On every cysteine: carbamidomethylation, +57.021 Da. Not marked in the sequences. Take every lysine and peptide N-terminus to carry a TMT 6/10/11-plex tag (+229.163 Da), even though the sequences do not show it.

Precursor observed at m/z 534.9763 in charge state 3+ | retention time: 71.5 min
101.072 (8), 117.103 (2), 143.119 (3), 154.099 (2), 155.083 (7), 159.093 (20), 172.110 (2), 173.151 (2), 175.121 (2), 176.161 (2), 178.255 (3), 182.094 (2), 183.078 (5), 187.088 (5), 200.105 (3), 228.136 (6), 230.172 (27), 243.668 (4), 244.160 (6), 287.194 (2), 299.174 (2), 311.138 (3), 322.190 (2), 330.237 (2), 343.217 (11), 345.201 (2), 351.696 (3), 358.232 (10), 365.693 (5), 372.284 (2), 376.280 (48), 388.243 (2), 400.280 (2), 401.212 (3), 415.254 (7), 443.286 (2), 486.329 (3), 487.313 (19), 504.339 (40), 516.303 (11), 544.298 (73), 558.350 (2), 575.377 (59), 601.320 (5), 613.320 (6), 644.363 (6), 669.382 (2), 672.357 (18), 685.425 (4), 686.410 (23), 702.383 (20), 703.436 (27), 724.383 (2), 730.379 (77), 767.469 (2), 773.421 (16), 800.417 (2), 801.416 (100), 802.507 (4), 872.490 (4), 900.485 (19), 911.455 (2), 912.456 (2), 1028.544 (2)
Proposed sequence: QGEWAVQAQK
Reliability: 99%
Other contenders: nothing close
Modifications: only the fixed ones; Molecular formula: C66[13C]8H117N17[15N]2O20; Monoisotopic mass: 1601.8931 Da; Mass error: +8.7 ppm; Matched intensity: 84%; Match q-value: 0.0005; Stretches of unproven order: none
Ions assigned: imm. Q at 101.072, imm. W at 159.093, int(QA-CO) at 172.110, int(QA) at 200.105, int(VQ) at 228.136, intact tag at 230.172, y2-NH3++ at 244.160, int(AVQ) at 299.174, a1 at 330.237, b1 at 358.232, y1 at 376.280, b2 at 415.254, y2-H2O at 486.329, y2-NH3 at 487.313, y2 at 504.339, a3 at 516.303, b3 at 544.298, y3-NH3 at 558.350, y3 at 575.377, y4-H2O at 685.425, y4-NH3 at 686.410, a4 at 702.383, y4 at 703.436, b4 at 730.379, a5 at 773.421, b5 at 801.416, y5 at 802.507, a6 at 872.490, b6 at 900.485, b7 at 1028.544

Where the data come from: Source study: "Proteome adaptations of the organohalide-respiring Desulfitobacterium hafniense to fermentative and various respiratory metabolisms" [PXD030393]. The material is from Desulfitobacterium hafniense DCB-2. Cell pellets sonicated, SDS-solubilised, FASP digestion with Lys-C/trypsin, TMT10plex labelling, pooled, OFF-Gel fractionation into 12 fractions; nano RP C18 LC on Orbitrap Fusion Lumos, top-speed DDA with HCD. Experimental condition: strain: DCB-2; material: cells; extract: OFF-Gel peptide fraction; fraction: 06. Proteolytic enzyme: trypsin. Measured on Orbitrap Fusion Lumos (HCD).